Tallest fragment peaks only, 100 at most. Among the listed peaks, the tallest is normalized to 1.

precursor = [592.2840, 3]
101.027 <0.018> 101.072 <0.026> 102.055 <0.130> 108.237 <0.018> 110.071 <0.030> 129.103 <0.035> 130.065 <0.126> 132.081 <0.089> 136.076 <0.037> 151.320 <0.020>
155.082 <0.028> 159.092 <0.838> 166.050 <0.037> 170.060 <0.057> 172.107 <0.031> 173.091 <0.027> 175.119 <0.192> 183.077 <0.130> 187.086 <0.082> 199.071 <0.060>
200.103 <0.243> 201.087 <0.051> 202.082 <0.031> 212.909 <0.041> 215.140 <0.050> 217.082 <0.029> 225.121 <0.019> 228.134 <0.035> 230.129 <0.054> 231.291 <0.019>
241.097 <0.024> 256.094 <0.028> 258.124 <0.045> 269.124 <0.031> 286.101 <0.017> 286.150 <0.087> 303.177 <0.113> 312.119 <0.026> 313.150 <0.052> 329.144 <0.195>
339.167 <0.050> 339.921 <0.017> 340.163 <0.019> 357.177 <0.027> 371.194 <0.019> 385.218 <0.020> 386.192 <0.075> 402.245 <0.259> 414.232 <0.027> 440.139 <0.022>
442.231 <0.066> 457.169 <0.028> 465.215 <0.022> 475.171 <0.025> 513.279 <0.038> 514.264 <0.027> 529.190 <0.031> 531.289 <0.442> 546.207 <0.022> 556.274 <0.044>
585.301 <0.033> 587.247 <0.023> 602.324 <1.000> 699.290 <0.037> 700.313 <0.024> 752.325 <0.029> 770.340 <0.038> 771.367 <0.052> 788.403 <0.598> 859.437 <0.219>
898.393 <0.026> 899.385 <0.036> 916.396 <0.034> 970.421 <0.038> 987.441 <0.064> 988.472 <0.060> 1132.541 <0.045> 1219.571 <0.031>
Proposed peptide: AQEINSGSEAWAEVQR [secure]
Modifications: none
Elemental formula: C74H115N23O28
Calculated monoisotopic mass: 1773.8282 Da
Mass error: +1.1 ppm
Share of listed intensity explained: 84%
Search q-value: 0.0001
Taxon: Mus musculus
Residues the ladder does not order: A1-Q2
Peak assignments: y5 at 602.32 | Imm-W at 159.09 | y6 at 788.40 | y4 at 531.29 | y3 at 402.25 | b2 at 200.10 | y7 at 859.44 | b3 at 329.14 | y1 at 175.12 | Imm-E at 102.06 | b2-NH3 at 183.08 | y2 at 303.18 | y2-NH3 at 286.15 | y6-NH3(2+) at 386.19 | b4 at 442.23 | b10 at 987.44 | internal SE-H2O at 199.07 | y8 at 988.47 | internal AW-CO at 230.13 | y6-NH3 at 771.37 | internal EA at 201.09 | internal EIN-H2O at 339.17 | internal AW at 258.12 | y10 at 1132.54 | b5 at 556.27 | y4-H2O at 513.28 | b8-NH3 at 770.34 | b10-NH3 at 970.42 | b9-NH3 at 899.39 | internal IN at 228.13 | b9 at 916.40 | y5-NH3 at 585.30 | internal NS at 202.08 | a2 at 172.11 | y11 at 1219.57 | internal SE at 217.08 | a4 at 414.23 | y4-NH3 at 514.26 | internal EIN at 357.18 | internal EA-CO at 173.09 | Imm-Q at 101.07 | b3-NH3 at 312.12 | b9-H2O at 898.39 | b7 at 700.31 | y3-NH3 at 385.22 | internal QEI at 371.19

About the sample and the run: Sample species: Mus musculus. The sample: genotype: wild type; material: intestine; extract: integral membrane fraction (carbonate-extracted); time: adult. Proteolytic enzyme: trypsin.